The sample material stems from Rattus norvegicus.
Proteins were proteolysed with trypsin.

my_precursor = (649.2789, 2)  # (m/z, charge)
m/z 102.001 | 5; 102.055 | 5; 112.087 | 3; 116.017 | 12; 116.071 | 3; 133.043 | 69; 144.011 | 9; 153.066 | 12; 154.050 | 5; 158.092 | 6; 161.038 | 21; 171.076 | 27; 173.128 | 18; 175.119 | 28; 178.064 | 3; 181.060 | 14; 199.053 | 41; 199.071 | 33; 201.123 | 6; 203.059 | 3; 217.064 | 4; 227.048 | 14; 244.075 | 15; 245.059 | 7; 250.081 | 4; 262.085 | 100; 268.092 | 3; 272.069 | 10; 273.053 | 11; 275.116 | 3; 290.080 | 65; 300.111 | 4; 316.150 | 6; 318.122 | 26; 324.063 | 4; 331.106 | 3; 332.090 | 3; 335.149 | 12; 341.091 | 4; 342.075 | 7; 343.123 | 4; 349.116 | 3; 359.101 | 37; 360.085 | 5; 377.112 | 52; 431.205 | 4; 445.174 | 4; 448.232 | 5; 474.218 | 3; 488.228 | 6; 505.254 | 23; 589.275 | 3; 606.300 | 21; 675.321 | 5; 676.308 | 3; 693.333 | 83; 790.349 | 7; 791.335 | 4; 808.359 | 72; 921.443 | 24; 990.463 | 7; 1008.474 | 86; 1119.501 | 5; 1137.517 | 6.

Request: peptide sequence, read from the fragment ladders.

Precursor: m/z 649.2789; charge: 2+; neutral mass: 1296.543 Da.

y ions read from the C-terminal end; the starting point is water plus a proton (19.018):
y1 175.119: +156.101 = R
y2 335.149: +160.030 = C(+57.02)
y3 448.232: +113.083 = L/I
y4 505.254: +57.022 = G
y5 606.300: +101.046 = T
y6 693.333: +87.033 = S
y7 808.359: +115.026 = D
y8 921.443: +113.084 = L/I
y9 1008.474: +87.031 = S
y10 1137.517: +129.043 = E
MH+ exceeds the last y ion by 160.03, corresponding to C(+57.02)

Starting from a proton (1.007), the b series reads from the N-terminus:
b2 290.080: +289.073 = a gap (could be C(+57.02) + E, in either order)
b3 377.112: +87.032 = S

Spectrum assigned to C[Carbamidomethyl]ESLDSTGLC[Carbamidomethyl]R (calc. 1296.544 Da). Note that the steps do not separate L from I.

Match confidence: very high
Peak labels: 102.055 imm. E; 112.087 imm. R-NH3; 133.043 a1; 158.092 y1-NH3; 173.128 SL-CO internal; 175.119 y1; 201.123 SL internal; 262.085 a2; 272.069 b2-H2O; 290.080 b2; 316.150 SLD internal; 318.122 y2-NH3; 335.149 y2; 349.116 a3; 359.101 b3-H2O; 377.112 b3; 431.205 y3-NH3; 448.232 y3; 488.228 y4-NH3; 505.254 y4; 589.275 y5-NH3; 606.300 y5; 675.321 y6-H2O; 676.308 y6-NH3; 693.333 y6; 790.349 y7-H2O; 791.335 y7-NH3; 808.359 y7; 921.443 y8; 990.463 y9-H2O; 1008.474 y9; 1119.501 y10-H2O; 1137.517 y10